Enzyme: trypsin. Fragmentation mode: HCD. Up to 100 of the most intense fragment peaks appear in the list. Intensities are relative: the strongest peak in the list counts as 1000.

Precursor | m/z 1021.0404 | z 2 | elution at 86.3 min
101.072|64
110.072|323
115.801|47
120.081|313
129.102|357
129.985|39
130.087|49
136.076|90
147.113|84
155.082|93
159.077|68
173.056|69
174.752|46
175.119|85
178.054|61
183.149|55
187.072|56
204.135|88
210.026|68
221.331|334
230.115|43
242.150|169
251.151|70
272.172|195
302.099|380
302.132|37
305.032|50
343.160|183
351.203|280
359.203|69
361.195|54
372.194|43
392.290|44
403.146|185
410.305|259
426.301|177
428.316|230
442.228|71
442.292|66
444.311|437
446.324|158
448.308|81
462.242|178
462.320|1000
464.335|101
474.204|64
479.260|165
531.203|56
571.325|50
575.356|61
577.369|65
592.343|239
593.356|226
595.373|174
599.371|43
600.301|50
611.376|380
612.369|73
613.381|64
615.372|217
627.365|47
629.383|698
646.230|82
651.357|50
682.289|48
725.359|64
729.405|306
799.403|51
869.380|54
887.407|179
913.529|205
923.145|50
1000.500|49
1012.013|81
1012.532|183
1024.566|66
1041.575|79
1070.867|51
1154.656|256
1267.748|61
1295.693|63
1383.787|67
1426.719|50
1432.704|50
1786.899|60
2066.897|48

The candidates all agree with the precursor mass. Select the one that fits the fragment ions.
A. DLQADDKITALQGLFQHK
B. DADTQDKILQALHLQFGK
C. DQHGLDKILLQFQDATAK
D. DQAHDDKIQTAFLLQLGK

DADTQDKILQALHLQFGK, option B.

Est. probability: 0.99
Peak labels:
b3 302.10
y1-H2O 129.10
H immonium 110.07
F immonium 120.08
y6 729.41
y3 351.20
y10 1154.66
y5 592.34
y8 913.53
b4 403.15
prec-NH3++ 1012.53
b8 887.41
y4-NH3 462.24
y4 479.26
y2 204.14
y1 147.11
b6 646.23
y9 1041.58
a2 159.08
y9-NH3 1024.57
Q immonium 101.07
b13++ 725.36
y11 1267.75
b5 531.20
b2 187.07
b11++ 600.30
b13-NH3 1432.70
y1-NH3 130.09
b9 1000.50